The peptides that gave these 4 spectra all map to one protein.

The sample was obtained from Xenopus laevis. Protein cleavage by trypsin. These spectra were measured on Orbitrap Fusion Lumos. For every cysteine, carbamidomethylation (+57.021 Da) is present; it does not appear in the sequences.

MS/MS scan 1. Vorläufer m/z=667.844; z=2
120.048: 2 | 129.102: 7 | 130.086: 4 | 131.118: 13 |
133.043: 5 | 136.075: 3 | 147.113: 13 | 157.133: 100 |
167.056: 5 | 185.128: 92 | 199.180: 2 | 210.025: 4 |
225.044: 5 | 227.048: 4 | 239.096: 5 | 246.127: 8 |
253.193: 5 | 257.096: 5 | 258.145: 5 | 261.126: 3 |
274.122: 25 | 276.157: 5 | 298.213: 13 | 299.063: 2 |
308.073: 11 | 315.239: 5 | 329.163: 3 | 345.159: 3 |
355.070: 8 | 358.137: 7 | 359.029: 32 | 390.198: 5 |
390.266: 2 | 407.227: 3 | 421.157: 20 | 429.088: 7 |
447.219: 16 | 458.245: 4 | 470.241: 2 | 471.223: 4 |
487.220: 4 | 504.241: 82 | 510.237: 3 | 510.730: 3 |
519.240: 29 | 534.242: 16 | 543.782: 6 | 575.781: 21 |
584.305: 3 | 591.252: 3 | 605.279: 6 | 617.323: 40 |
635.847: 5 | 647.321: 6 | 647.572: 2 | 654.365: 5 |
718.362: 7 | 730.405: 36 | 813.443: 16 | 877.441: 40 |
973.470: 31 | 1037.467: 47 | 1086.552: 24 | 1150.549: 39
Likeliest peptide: AILCM[Oxidation]LLGGNEK (0.99)
Explained peaks: 129.102 is y1-H2O; 130.086 is y1-NH3; 133.043 is imm. C(cam); 147.113 is y1; 157.133 is a2; 185.128 is b2; 246.127 is internal LC-CO; 258.145 is y2-H2O; 261.126 is internal M[Oxidation]L; 274.122 is internal LC; 276.157 is y2; 298.213 is b3; 308.073 is internal CM[Oxidation]; 358.137 is internal GGNE; 390.198 is y3; 421.157 is internal LCM[Oxidation]; 447.219 is y4; 458.245 is b4; 487.220 is y5-NH3; 504.241 is y5; 510.237 is y9-H2O²⁺; 510.730 is y9-NH3²⁺; 519.240 is y9²⁺; 534.242 is internal ILCM[Oxidation]; 543.782 is y10-CH4SO²⁺; 575.781 is y10²⁺; 605.279 is b5; 617.323 is y6; 635.847 is precursor-CH4SO²⁺; 654.365 is b6-CH4SO; 718.362 is b6; 730.405 is y7; 813.443 is b7-H2O; 877.441 is y8; 973.470 is y9-CH4SO; 1037.467 is y9; 1150.549 is y10

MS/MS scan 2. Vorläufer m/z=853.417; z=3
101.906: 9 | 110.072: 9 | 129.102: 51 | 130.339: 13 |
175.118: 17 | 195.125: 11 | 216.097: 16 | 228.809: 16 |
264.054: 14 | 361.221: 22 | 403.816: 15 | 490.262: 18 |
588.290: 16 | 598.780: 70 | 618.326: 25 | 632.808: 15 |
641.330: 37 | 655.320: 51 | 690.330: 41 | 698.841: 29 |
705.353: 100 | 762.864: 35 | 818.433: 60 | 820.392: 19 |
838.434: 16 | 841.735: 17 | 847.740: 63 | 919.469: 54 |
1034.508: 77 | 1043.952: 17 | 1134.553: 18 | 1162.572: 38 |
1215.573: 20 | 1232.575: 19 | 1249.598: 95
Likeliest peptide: KTDKDLHDENLSQDTLSQESVR (0.99)
Explained peaks: 110.072 is imm. H; 175.118 is y1; 216.097 is internal SQ; 361.221 is y3; 490.262 is y4; 588.290 is b5; 598.780 is b10²⁺; 618.326 is y5; 655.320 is b11²⁺; 690.330 is b12-NH3²⁺; 698.841 is b12²⁺; 705.353 is y6; 762.864 is b13²⁺; 818.433 is y7; 820.392 is b14²⁺; 838.434 is b7; 847.740 is precursor-NH3³⁺; 919.469 is y8; 1034.508 is y9; 1162.572 is y10; 1215.573 is y21²⁺; 1232.575 is y11-NH3; 1249.598 is y11

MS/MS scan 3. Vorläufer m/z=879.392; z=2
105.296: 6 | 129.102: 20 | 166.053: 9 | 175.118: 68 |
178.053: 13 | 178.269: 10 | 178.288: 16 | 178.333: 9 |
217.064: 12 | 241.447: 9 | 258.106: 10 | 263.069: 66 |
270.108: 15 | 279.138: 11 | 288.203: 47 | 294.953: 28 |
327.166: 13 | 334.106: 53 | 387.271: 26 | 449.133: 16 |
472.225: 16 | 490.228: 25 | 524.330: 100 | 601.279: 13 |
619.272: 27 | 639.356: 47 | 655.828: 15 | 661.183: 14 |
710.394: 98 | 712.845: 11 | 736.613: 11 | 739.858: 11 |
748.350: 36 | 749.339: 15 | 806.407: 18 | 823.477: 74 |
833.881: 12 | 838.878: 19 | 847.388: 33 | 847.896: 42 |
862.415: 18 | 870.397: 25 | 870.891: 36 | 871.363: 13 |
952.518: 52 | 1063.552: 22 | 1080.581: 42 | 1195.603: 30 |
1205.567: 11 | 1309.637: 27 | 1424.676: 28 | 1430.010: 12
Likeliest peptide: M[Oxidation]DADNDQEIADHVLR (0.99)
Explained peaks: 175.118 is y1; 258.106 is internal QE; 263.069 is b2; 270.108 is b3-CH4SO; 288.203 is y2; 334.106 is b3; 387.271 is y3; 449.133 is b4; 524.330 is y4; 639.356 is y5; 710.394 is y6; 712.845 is y12²⁺; 823.477 is y7; 847.388 is precursor-CH4SO²⁺; 847.896 is precursor-CH4SO²⁺+i; 952.518 is y8; 1063.552 is y9-NH3; 1080.581 is y9; 1195.603 is y10; 1309.637 is y11; 1424.676 is y12

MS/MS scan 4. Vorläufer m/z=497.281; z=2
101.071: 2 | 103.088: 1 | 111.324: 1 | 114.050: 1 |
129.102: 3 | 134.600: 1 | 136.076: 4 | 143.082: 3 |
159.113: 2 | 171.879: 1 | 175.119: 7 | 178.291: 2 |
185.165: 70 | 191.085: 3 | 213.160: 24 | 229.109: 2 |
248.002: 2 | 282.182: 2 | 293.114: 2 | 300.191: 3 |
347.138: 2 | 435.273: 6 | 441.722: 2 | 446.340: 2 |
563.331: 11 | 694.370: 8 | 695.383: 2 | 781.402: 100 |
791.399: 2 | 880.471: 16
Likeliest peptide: IVSMQFIR (0.99)
Explained peaks: 101.071 is imm. Q; 175.119 is y1; 185.165 is a2; 213.160 is b2; 282.182 is b3-H2O; 300.191 is b3; 347.138 is internal SMQ; 435.273 is y3; 563.331 is y4; 694.370 is y5; 781.402 is y6; 880.471 is y7

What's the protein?
Maternal DNA replication licensing factor mcm3 (mmcm3, P49739).

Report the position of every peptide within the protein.
AILCMLLGGNEK (316-327), MDADNDQEIADHVLR (489-503), IVSMQFIR (562-569), KTDKDLHDENLSQDTLSQESVR (664-685).

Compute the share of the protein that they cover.
57 out of 807 residues (7%).